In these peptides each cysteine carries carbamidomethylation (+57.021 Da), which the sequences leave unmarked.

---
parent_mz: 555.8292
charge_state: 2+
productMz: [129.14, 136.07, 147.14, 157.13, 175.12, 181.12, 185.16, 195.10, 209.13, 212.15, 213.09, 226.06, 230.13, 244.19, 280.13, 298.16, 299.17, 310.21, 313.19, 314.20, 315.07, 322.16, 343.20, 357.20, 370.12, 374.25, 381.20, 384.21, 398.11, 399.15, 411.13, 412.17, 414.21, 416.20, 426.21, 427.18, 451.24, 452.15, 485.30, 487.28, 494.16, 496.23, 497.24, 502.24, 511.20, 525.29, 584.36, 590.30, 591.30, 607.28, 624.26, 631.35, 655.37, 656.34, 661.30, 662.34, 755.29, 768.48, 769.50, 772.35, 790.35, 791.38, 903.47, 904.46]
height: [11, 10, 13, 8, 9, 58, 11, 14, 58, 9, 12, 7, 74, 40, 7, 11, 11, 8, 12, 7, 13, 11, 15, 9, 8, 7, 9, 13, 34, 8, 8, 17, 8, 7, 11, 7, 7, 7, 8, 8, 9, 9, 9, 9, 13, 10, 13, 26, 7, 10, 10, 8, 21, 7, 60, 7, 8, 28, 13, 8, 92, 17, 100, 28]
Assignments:
y1 +K	147.14
y2 +P	244.19
y3 +I	357.20
y4 +G	414.21
y5 +A	485.30
y6 +V	584.36
y7 +A	655.37
y8 +L	768.48
b2 +DN	230.13
b3 +I	343.20
y1-H2O	129.14
b2-H2O	212.15
b2-NH3	213.09
y7 13C	656.34
y8 13C	769.50
Call: DNILAVAGIPK
Confidence in the match: almost certain, 99%
Next best: none found
Matched intensity: 25%
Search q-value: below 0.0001
Taxon: Trichodesmium erythraeum
Precursor neutral mass: 1109.644 Da

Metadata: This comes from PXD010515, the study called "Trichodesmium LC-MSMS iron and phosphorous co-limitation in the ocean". Sample origin: Trichodesmium erythraeum IMS101. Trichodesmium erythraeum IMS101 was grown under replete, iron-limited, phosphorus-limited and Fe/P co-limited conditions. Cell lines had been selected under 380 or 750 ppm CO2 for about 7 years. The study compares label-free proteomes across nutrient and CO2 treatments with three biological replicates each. Sample details: strain: IMS101. Enzymatic digestion was performed using trypsin. Tandem mass spectra were obtained on Orbitrap Fusion. The fragment scans are low resolution (about ±0.5 m/z).